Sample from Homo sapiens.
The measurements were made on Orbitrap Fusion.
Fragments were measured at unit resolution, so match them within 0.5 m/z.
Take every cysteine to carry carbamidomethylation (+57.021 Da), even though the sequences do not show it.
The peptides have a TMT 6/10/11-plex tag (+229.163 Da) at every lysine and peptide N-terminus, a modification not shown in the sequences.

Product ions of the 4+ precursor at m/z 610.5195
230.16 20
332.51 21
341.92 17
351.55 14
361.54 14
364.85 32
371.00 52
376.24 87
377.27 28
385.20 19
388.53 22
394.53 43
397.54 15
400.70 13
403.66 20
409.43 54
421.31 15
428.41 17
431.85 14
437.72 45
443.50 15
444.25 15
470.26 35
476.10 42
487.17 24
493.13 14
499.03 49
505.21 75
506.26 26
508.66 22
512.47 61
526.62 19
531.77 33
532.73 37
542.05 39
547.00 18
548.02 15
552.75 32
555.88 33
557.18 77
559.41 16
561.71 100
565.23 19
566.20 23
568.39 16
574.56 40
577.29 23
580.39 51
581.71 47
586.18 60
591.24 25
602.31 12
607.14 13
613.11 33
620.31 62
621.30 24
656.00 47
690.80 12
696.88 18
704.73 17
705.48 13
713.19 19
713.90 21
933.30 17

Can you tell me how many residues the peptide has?
Peptide length = 14 residues.

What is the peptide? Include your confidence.
KDDS(+79.97)HSAEDS(+79.97)EDEK
ID confidence: fairly high
Not ruled out: KDDSHS(+79.97)AEDS(+79.97)EDEK, very low
The doubt is over which residue is modified.

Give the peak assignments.
y1 376.24
y1 iso1 377.27
b3++ 409.43
y2 505.21
y2 iso1 506.26
b5-H3PO4++ 512.47
y7-H3PO4++ or b10-H3PO4+++ 531.77
b6-H3PO4++ 555.88
a1 559.41
precursor-H3PO4++++ 586.18
b7-H3PO4++ 591.24
y3-H2O 602.31
y3 620.31
y3 iso1 621.30
b8++ 704.73
y6-H3PO4 933.30

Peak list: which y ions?
y1, y2 and y3.

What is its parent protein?
Nuclear ubiquitous casein and cyclin-dependent kinase substrate 1 (NUCKS1, Q9H1E3), residues 70 to 83.